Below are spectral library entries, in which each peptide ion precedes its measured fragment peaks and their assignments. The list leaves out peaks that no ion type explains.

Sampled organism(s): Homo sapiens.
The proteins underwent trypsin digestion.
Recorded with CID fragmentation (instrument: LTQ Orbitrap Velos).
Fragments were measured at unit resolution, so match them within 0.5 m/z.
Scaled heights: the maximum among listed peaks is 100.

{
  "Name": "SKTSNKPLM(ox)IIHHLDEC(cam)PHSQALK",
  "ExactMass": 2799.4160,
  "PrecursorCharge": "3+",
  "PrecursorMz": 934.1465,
  "MZ": [646.3, 718.0, 752.6, 780.4, 786.5, 809.2, 856.5, 862.8, 866.6, 899.4, 973.1, 1069.4, 1070.3, 1078.1, 1184.4, 1185.5, 1242.8, 1297.5, 1298.6, 1366.7, 1434.7],
  "intensity": [27, 78, 39, 19, 60, 48, 30, 76, 58, 21, 20, 49, 39, 100, 38, 25, 36, 34, 31, 23, 24],
  "ion": ["b6", "y12^2+", "b13^2+ or b19^3+", "y7", "y13^2+", "b14^2+", "b8", "y22^3+", "b15^2+", "y15^2+", "y16^2+", "y9", "y9 13C", "y18^2+", "y10", "y10 13C", "y21^2+", "y11", "y11 13C", "b12", "y12"]
}
Reliability: 99%

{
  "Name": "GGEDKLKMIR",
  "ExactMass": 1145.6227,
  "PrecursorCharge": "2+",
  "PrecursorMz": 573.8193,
  "MZ": [175.1, 270.2, 547.2, 548.2, 582.3, 600.3, 660.4, 661.5, 788.4, 789.4, 859.4, 860.4, 972.4],
  "intensity": [8, 16, 100, 18, 12, 19, 42, 15, 47, 13, 29, 8, 17],
  "ion": ["y1", "y2-H2O", "y4", "y4 13C", "b6-H2O", "b6", "y5", "y5 13C", "y6", "y6 13C", "b8", "b8 13C", "b9"]
}
Reliability: 99%

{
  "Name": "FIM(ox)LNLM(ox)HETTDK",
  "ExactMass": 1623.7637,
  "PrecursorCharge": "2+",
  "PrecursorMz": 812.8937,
  "MZ": [408.3, 682.9, 990.4, 1104.4, 1105.4, 1217.6, 1218.6, 1478.7, 1479.6],
  "intensity": [36, 100, 36, 52, 18, 37, 21, 20, 21],
  "ion": ["b3", "y11^2+", "y8", "y9", "y9 13C", "y10", "y10 13C", "b12", "b12 13C"]
}
Reliability: 99%